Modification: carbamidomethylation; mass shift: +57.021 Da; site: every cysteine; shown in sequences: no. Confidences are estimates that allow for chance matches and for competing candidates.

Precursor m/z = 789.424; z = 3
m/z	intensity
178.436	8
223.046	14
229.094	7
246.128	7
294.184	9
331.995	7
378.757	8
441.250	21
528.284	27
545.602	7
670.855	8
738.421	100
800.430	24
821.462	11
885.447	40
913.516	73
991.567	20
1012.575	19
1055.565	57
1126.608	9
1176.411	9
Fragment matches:
* 229.094 = int. NN
* 294.184 = y2
* 441.250 = y3
* 528.284 = y4
* 738.421 = y6
* 800.430 = b7
* 821.462 = y7-64
* 885.447 = y7
* 913.516 = b8
* 991.567 = y9-64
* 1012.575 = b9
* 1055.565 = y9
* 1126.608 = b10
Peptide candidates:
#1 KWGTVDILVNNAGLM[Oxidation]PLSFFK (99%)
Mods: oxidation on M15 | Elemental formula: C111H172N26O29S | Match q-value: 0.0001 | Protein: Putative oxidoreductase, short chain dehydrogenase/reductase family (NVIE_018500, A0A060HKU4) | Organism: Nitrososphaera viennensis | Order not shown by the fragments: K1-I7, N11-A12, G13-L14, P16-L17, F20-K21

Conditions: The biological material was derived from Nitrososphaera viennensis EN76. Conditions of this sample: strain: EN76; material: cells; treatment: copper limitation (TETA chelator); time: 13 days; extract: TRIzol protein extract. Cleaved with trypsin. What were the spectra measured on? Q Exactive Plus. Processing: isotope clusters collapsed and converted to charge 1; other peaks left as measured.